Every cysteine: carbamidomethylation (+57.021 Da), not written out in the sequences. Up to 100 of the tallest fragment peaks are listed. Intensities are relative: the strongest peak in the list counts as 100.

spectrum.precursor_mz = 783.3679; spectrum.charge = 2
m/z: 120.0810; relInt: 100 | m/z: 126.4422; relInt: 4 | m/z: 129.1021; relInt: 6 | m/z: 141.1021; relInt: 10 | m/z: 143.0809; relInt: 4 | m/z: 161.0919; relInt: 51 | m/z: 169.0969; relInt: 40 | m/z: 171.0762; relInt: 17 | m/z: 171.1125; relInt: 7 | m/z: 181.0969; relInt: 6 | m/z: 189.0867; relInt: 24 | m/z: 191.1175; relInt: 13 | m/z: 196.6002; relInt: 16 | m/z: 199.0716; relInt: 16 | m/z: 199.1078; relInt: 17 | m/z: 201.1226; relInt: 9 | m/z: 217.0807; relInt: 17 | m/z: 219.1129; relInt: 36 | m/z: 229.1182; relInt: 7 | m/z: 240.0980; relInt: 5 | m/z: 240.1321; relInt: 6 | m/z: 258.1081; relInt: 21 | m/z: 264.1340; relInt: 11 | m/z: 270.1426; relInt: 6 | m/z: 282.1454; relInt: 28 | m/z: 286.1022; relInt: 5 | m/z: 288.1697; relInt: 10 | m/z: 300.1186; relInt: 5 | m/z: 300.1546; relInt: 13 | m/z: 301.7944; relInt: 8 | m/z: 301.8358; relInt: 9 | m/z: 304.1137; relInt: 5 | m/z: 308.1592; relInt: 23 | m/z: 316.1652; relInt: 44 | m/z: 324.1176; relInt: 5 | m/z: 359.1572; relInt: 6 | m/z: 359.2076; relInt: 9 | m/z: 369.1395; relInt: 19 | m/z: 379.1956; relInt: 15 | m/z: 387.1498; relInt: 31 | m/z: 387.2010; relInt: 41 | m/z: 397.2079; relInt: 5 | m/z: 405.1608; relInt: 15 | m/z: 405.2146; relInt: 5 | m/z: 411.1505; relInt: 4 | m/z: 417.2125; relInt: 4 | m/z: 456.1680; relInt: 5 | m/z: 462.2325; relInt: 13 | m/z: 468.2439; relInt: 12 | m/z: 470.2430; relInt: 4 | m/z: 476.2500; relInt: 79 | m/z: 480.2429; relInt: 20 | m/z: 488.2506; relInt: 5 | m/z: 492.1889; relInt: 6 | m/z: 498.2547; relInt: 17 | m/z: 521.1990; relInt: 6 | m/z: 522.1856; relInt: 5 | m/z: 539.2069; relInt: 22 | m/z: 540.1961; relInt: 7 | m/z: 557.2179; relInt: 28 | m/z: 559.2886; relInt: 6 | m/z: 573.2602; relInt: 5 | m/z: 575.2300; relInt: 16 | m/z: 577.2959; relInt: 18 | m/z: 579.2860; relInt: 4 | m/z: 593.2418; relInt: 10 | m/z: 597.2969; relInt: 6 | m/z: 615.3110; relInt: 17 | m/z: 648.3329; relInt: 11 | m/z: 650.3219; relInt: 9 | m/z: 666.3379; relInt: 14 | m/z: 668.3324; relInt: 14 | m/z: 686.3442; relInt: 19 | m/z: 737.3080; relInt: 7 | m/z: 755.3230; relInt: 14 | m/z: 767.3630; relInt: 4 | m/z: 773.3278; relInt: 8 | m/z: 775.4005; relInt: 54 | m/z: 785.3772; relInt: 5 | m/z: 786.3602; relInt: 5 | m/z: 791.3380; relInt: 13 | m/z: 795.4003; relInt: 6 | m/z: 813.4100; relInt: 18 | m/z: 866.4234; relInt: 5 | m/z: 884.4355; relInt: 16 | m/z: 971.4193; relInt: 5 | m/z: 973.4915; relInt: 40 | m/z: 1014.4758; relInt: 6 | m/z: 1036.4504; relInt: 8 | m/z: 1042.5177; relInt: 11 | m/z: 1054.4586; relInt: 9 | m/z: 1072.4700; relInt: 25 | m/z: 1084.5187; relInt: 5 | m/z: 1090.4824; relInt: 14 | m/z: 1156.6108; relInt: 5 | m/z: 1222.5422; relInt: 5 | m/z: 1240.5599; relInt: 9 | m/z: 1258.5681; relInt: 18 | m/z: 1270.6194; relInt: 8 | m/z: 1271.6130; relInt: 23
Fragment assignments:
161.0919 y2
308.1592 y3
379.1956 y4
476.2500 y5
577.2959 y6
775.4005 y8
973.4915 y10
189.0867 b2
405.1608 b4
492.1889 b5
593.2418 b6
791.3380 b8
1090.4824 b11
1258.5681 b13
143.0809 y2-H2O
559.2886 y6-H2O
171.0762 b2-H2O
258.1081 b3-H2O
387.1498 b4-H2O
575.2300 b6-H2O
773.3278 b8-H2O
971.4193 b10-H2O
1072.4700 b11-H2O
1240.5599 b13-H2O
141.1021 int(PA-CO)
169.0969 int(PA)
171.1125 int(TP-CO)
181.0969 int(TP-H2O)
191.1175 int(AF-CO)
199.0716 int(SE-H2O)
199.1078 int(TP)
217.0807 int(SE)
219.1129 int(AF)
270.1426 int(TPA)
282.1454 int(TPT-H2O)
286.1022 int(SES-H2O)
300.1546 int(TPT)
304.1137 int(SES)
316.1652 int(PAF)
387.2010 int(PAFA)
397.2079 int(TPTP)
417.2125 int(TPAF)
468.2439 int(PTTPA)
498.2547 int(PTPTT)
615.3110 int(PTTPAF)
120.0810 imm. F
Proposed peptides:
  STSESTPTPTTPAFAA (prob. 0.99)
Calculated mass: 1564.7257 Da
Bond coverage: 10 of 15
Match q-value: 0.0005
Protein match: Glucose-6-phosphate 1-epimerase (SMACR_04833, A0A8S8ZRA4)
Protein positions: 117-132
Organism: Sordaria macrospora
Measured neutral mass: 1564.721 Da
Cleavage: one end was not made by the enzyme
Order taken from the database: S1-T2, S3-E4, P7-T8, P9-T10

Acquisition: Sampled organism(s): Sordaria macrospora. For digestion, trypsin was used.